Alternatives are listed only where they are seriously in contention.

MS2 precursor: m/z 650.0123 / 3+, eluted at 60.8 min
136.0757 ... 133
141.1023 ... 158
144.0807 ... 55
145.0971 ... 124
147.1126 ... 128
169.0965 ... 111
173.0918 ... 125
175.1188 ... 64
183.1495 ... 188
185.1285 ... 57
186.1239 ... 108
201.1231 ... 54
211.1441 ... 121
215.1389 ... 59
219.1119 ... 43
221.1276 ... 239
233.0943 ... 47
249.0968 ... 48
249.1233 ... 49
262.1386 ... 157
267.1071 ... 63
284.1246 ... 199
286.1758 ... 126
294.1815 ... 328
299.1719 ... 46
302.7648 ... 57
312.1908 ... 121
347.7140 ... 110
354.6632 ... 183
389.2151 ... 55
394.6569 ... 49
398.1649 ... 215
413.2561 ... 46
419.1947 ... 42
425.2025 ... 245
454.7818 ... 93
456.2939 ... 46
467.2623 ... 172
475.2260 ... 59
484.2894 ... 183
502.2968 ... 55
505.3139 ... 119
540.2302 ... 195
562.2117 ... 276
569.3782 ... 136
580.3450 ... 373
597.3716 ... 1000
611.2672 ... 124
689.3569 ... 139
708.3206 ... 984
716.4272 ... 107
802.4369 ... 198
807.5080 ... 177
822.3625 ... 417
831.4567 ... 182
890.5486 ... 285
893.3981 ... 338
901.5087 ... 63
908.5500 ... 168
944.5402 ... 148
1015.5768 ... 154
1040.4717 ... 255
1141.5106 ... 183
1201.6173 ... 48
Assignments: 136.0757: immonium Y | 141.1023: int(PA-CO) | 147.1126: y1 | 169.0965: int(PA) | 183.1495: int(LP-CO) | 211.1441: int(LP) | 215.1389: int(LT) | 219.1119: int(FA) | 221.1276: int(TF-CO) | 249.1233: int(TF) | 262.1386: y2 | 284.1246: int(PAD) | 294.1815: int(PLT-H2O) | 299.1719: int(QGL) | 312.1908: int(PLT) | 347.7140: b6²⁺ | 354.6632: y6²⁺ | 398.1649: int(NPAD) | 425.2025: y3 | 454.7818: b8²⁺ | 456.2939: a4 | 467.2623: b4-NH3 | 484.2894: b4 | 540.2302: y4 | 562.2117: int(PADYD) | 569.3782: a5 | 580.3450: b5-NH3 | 597.3716: b5 | 611.2672: y5 | 708.3206: y6 | 807.5080: b7 | 822.3625: y7 | 890.5486: b8-H2O | 893.3981: y8 | 908.5500: b8 | 1040.4717: y9 | 1141.5106: y10
Interpretation: K[+57.0215]QGLLPLTFANPADYDK, 55%; [+57.0215]-KQGLLPLTFANPADYDK, 35%
Protein's organism: Drosophila melanogaster
Neutral mass: 1947.015 Da

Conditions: Species: Drosophila melanogaster. Sample details: material: flight muscle. Proteins were digested with trypsin. Which instrument and fragmentation? Q Exactive HF and HCD.